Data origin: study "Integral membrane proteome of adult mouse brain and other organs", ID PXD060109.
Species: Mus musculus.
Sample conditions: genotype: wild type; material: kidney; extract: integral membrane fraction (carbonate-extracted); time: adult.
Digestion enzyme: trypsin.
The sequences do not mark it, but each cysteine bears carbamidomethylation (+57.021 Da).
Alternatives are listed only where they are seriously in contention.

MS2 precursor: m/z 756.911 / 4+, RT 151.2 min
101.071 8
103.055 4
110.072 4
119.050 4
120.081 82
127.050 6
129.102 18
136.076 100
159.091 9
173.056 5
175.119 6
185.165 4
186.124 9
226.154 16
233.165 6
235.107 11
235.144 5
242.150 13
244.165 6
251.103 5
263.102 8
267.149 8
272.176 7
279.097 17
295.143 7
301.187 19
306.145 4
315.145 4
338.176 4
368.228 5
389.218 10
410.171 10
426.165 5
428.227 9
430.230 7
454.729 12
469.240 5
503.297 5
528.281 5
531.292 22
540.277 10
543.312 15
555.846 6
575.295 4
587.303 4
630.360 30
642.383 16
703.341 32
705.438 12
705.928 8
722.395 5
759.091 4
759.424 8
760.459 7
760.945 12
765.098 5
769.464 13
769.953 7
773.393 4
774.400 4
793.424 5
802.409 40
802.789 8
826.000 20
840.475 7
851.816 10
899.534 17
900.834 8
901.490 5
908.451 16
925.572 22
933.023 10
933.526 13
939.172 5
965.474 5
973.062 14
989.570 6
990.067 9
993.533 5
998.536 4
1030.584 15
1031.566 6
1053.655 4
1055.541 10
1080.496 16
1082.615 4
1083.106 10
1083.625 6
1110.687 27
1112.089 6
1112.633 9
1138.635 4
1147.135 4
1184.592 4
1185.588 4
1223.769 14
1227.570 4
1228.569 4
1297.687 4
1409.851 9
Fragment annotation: 244.165: y2; 301.187: y3; 430.230: y4; 543.312: y5; 642.383: y6; 925.572: y9; 1053.655: y10; 1110.687: y11; 555.846: y11^2; 1223.769: y12; 1409.851: y13; 769.464: y14^2; 826.000: y15^2; 899.534: y16^2; 973.062: y17^2; 1030.584: y18^2; 173.056: b2; 469.240: b5; 540.277: b6; 703.341: b7; 802.409: b8; 965.474: b9; 1080.496: b10; 1227.570: b11; 129.102: y1-H2O; 226.154: y2-H2O; 760.459: y14-H2O^2; 760.945: y14-NH3^2; 186.124: GK internal; 235.107: AY internal; 242.150: LQ internal; 251.103: YD-CO internal; 263.102: DF internal; 267.149: FF-CO internal; 279.097: YD internal; 295.143: FF internal; 306.145: AAY internal; 315.145: QW internal; 368.228: PKAA internal; 389.218: FLQ internal; 410.171: DFF internal; 426.165: YDF internal; 428.227: LQW internal; 531.292: PKAAY internal; 575.295: FLQW internal; 630.360: PKAAYV internal; 101.071: Q immonium; 120.081: F immonium; 136.076: Y immonium; 159.091: W immonium; 1228.569: b11 M+1
Best candidate: GDPKAAYVYDFFLQWIGKGLLVLEGPK (99%)
Elemental formula: C147H218N32O37; Calculated mass: 3023.6161 Da; Explained intensity: 71%; Protein: Cytochrome P450 4B1 (Cyp4b1, Q64462); Position in protein: 107-133; Taxon: Mus musculus; Neutral mass: 3023.615 Da; Order not shown by the fragments: G1-D2, P3-A5, G19-L21, P26-K27